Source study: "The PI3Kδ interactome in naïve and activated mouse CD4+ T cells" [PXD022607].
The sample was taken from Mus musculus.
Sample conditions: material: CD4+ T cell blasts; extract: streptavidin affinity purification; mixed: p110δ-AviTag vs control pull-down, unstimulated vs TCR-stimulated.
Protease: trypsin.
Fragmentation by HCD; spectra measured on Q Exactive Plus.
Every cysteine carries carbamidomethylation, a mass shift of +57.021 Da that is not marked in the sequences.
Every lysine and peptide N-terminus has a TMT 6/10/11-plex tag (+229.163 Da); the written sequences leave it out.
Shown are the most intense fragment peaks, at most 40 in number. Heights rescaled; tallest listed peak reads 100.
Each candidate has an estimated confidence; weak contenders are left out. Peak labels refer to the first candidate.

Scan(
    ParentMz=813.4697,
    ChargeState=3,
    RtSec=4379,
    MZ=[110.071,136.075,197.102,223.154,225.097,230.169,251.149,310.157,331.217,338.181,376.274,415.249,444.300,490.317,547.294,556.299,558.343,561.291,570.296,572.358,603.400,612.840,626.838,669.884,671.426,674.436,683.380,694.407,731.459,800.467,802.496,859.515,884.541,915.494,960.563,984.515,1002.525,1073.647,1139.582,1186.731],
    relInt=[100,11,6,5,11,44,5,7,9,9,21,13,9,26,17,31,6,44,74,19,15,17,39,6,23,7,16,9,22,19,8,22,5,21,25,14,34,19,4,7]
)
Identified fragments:
* 376.274 = y1 +K
* 490.317 = y2 +N
* 603.400 = y3 +L
* 674.436 = y4 +A
* 731.459 = y5 +G
* 802.496 = y6 +A
* 859.515 = y7 +G
* 960.563 = y8 +T
* 1073.647 = y9 +L
* 1186.731 = y10 +I
* 331.217 = b1 +T
* 444.300 = b2 +I
* 572.358 = b3 +Q
* 671.426 = b4 +V
* 800.467 = b5 +E
* 915.494 = b6 +N(deam)
* 1002.525 = b7 +S
* 1139.582 = b8 +H
* 570.296 = b8²⁺
* 626.838 = b9²⁺ +L
* 683.380 = b10²⁺ +I
* 984.515 = b7-H2O
* 561.291 = b8-H2O²⁺
* 197.102 = int(SH-CO)
* 223.154 = int(HL-CO)
* 225.097 = int(SH)
* 251.149 = int(HL)
* 338.181 = int(SHL)
* 110.071 = H immonium
* 230.169 = tag ion
Ranked matches:
#1 TIQVEN(deam)SHLILTGAGALNK (prob. 0.99)
Calculated monoisotopic mass: 2437.3946 Da | Precursor mass error: -3.0 ppm | Bond coverage: 18 of 18 | Residues whose order the peaks leave open: none